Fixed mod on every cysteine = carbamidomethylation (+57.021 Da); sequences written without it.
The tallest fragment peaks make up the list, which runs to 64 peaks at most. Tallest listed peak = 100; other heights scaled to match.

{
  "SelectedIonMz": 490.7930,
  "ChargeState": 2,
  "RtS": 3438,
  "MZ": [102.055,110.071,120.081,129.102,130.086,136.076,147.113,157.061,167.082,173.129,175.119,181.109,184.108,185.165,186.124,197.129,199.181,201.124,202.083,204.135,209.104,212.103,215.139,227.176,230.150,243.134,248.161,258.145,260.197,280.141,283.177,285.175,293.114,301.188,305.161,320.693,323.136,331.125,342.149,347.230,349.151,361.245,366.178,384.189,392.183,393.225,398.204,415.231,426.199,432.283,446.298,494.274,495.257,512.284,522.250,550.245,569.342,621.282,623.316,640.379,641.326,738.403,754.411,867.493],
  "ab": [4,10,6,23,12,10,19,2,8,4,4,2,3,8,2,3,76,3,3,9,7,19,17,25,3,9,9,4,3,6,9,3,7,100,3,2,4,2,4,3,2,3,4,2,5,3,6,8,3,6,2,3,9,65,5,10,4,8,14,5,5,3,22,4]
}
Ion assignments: 301.188 = y3 | 199.181 = a2 | 512.284 = y5 | 227.176 = b2 | 129.102 = y1-H2O | 754.411 = y7 | 212.103 = int(PN) | 147.113 = y1 | 215.139 = int(LE-CO) | 623.316 = y6-H2O | 130.086 = y1-NH3 | 495.257 = y5-NH3 | 243.134 = int(LE) | 204.135 = y2 | 283.177 = y3-H2O | 415.231 = y4 | 398.204 = y4-NH3 | 641.326 = y6 | 102.055 = immonium E | 867.493 = y8 | 366.178 = int(PNPG) | 184.108 = int(PN-CO) | 186.124 = y2-H2O
Top hit: IILEPNPGK
ID confidence: 0.99
Modified residues: none
Elemental formula: C45H77N11O13
Calculated mass: 979.5702 Da
Mass error: +1.2 ppm
Bonds covered: 8 of 8
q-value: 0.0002
Protein: Elongation factor G (fusA, Q8R602)
Location: 513-521
Organism: Fusobacterium nucleatum
Precursor neutral mass: 979.571 Da
Residues whose order the peaks leave open: none

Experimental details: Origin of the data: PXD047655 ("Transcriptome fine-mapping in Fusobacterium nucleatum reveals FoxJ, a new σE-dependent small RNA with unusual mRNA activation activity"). Taxonomy: Fusobacterium nucleatum subsp. nucleatum ATCC 23726. Recorded for this sample: strain: ATCC 23726; material: cells; genome: NZ_CP028109.1. For digestion, trypsin was used. Fragment spectra were generated by HCD and measured on Orbitrap Fusion.